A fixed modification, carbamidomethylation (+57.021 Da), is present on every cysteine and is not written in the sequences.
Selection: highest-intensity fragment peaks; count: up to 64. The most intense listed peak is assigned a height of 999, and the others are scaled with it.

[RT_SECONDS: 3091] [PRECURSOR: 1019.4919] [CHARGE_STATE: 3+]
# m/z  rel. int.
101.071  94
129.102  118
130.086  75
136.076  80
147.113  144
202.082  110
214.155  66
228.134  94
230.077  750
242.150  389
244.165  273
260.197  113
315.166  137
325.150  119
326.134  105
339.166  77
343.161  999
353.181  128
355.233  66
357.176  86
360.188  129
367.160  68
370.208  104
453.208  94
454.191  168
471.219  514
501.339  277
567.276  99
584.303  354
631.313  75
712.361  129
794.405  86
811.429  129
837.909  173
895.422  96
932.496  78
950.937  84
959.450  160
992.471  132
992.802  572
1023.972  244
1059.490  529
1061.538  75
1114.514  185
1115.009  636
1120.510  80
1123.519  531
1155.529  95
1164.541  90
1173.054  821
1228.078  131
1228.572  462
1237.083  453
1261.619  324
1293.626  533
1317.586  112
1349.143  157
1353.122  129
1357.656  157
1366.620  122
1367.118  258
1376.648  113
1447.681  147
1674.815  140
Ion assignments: b3 343.161, y20++ 1173.054, b2 230.077, y19-NH3++ 1115.009, y22++ 1293.626, y19++ 1123.519, y18++ 1059.490, b4 471.219, y21-NH3++ 1228.572, y21++ 1237.083, int. LQ 242.150, b5 584.303, y10 1261.619, y4 501.339, y17++ 1023.972, y19-H2O++ 1114.514, y14++ 837.909, b4-NH3 454.191, y16++ 959.450, y23-NH3++ 1349.143, y23++ 1357.656, y12 1447.681, y1 147.113, y14 1674.815, a3 315.166, y21-H2O++ 1228.078, b6 712.361, b7 811.429, b3-H2O 325.150, y1-H2O 129.102, y2 260.197, y11 1376.648, a2 202.082, b3-NH3 326.134, int. QLQ 370.208, b5-NH3 567.276, y15++ 895.422, immonium Q 101.071, b4-H2O 453.208, int. QV 228.134, y20-NH3++ 1164.541, int. DLQ 357.176, b7-NH3 794.405, y16-NH3++ 950.937, y7 932.496, y1-NH3 130.086, y10++ 631.313, y8 1061.538, int. LQ-CO 214.155, int. LQL 355.233
Assignment: NDLQLQVQAEQDNLADAEERCDQLIK (confidence 99%)
PTMs: only the fixed ones
Molecular formula: C125H206N38O49S
Calculated mass: 3055.4517 Da
Mass error: +0.7 ppm
Matched intensity: 84%
Backbone bonds with an ion: 19 of 25
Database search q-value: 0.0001
Source protein: Myosin-7 (MYH7, P12883)
Residues: 885-910
Measured neutral mass: 3055.454 Da
Stretches of unproven order: N1-D2, N13-L14, A17-E18, R20-D22, Q23-L24

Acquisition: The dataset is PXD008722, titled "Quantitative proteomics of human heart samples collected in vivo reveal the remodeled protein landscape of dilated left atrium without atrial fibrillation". Sampled organism(s): Homo sapiens. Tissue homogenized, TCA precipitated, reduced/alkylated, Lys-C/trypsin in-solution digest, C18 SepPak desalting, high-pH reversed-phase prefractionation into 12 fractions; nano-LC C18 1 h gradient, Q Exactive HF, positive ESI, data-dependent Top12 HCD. Conditions of this sample: material: right atrium biopsy; clinical group: mitral valve regurgitation; fraction: 8. Protease used: trypsin. Peptides were fragmented with HCD.